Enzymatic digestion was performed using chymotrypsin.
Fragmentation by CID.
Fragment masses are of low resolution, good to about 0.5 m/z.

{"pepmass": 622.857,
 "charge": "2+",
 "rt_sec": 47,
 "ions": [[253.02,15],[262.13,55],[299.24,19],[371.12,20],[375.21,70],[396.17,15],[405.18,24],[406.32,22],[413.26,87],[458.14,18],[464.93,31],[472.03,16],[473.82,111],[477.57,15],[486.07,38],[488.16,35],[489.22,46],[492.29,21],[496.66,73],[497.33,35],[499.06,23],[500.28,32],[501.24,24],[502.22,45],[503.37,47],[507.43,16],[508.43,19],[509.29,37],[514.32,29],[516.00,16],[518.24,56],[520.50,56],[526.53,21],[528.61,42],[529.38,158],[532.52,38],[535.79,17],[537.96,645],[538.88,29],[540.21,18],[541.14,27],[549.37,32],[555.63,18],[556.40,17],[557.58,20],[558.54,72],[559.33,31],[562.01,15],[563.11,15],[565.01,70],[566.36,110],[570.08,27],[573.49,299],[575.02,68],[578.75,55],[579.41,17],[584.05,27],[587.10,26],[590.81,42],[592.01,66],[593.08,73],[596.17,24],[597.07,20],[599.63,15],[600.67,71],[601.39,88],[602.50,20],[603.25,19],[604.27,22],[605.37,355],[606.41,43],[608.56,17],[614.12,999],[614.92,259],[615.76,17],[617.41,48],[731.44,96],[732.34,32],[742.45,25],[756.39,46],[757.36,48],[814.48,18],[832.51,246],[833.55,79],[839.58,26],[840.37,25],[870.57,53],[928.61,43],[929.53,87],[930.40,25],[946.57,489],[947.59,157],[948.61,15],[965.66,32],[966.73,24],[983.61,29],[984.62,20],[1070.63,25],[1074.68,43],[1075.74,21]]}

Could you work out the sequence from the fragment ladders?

The uncharged mass of the precursor at m/z 622.857 (2+) is 1243.699 Da.

y series, C-terminal residue first, counted from water plus a proton (19.018):
y2 262.13: +243.11 = possibly D + K/Q, or E + N, or G + W, or R + S
y3 375.21: +113.08 = L/I
y4 503.37: +128.16 = K/Q
y5 617.41: +114.04 = N
y6 731.44: +114.03 = N
y7 832.51: +101.07 = T
y8 946.57: +114.06 = N
y9 1074.68: +128.11 = K/Q
Gap from the last y ion to MH+: 170.03 = possibly A + V, or G + L/I

The b series goes from the N-terminus, and its starting value is a proton (1.007):
b? 413.26: +412.25 = residues not identified by this step
b? 514.32: +101.06 = T
b? 742.45: +228.13 = possibly D + L/I, or E + V, or M + P, or N + N
b? 870.57: +128.12 = K/Q
b? 983.61: +113.04 = L/I
b? 1070.63: +87.02 = S
From the end of the b ladder to the whole peptide (MH+, less water): 156.07 = R

So far the sequence reads [170.03 Da](K/Q)NTNN(K/Q)LSR, with masses in place of the unread parts. Any L could be I.

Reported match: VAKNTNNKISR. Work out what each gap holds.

170.03: VA, 170.106 by calculation
Its calculated mass is 1243.700 Da, and the precursor gives 1243.699.

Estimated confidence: near certain
Peak annotations:
y2	262.13
y3	375.21
b4	413.26
y8 2+	473.82
b5-NH3	497.33
y4	503.37
b5	514.32
y9 2+	537.96
y10 2+	573.49
precursor-H2O 2+	614.12
y5	617.41
y6	731.44
y6 iso1	732.34
b7	742.45
y7	832.51
y7 iso1	833.55
b8	870.57
y8-H2O	928.61
y8-NH3	929.53
y8-NH3 iso1	930.40
y8	946.57
y8 iso1	947.59
b9-H2O	965.66
b9-H2O iso1	966.73
b9	983.61
b9 iso1	984.62
b10	1070.63
y9	1074.68
y9 iso1	1075.74